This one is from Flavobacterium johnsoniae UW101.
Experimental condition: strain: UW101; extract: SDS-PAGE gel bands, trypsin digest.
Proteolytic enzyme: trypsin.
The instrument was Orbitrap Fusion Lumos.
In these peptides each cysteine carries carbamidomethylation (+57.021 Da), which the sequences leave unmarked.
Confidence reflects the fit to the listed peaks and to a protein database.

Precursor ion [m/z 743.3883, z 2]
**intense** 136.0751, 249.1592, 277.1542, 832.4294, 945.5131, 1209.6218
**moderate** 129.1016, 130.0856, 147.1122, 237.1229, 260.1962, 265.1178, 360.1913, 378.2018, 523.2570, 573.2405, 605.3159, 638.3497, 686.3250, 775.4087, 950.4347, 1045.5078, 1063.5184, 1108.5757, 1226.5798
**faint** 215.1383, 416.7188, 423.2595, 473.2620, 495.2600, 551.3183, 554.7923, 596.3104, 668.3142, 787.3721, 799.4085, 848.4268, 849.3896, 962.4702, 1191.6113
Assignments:
- y1 +K, 147.1122
- y2 +L, 260.1962
- y3 +Y, 423.2595
- y4 +Q, 551.3183
- y5 +S, 638.3497
- y6 +H, 775.4087
- y7 +G, 832.4294
- y7(2+), 416.7188
- y8 +L, 945.5131
- y8(2+), 473.2620
- y9 +Y, 1108.5757
- y9(2+), 554.7923
- y10 +T, 1209.6218
- y10(2+), 605.3159
- b2 +YL, 277.1542
- b3 +T, 378.2018
- b7, 848.4268
- b9 +SQ, 1063.5184
- b10 +Y, 1226.5798
- y1-18, 129.1016
- y1-17, 130.0856
- y10-18, 1191.6113
- y10-18(2+), 596.3104
- b3-18, 360.1913
- b4-18, 523.2570
- b9-18, 1045.5078
- a2, 249.1592
- int(LT), 215.1383
- int(TY-28), 237.1229
- int(TY), 265.1178
- Imm-Y, 136.0751
Candidate: YLTYLGHSQYLK
Match confidence: confident
Mods: none
Elemental formula: C71H104N16O19
Share of listed intensity explained: 91%
Bonds covered: 10 of 11
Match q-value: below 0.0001
Source protein: Hypothetical lipoprotein, peptidase family M48, Ste24p (Fjoh_2747, A5FGA1)
Measured neutral mass: 1484.762 Da
Order taken from the database: Y1-L2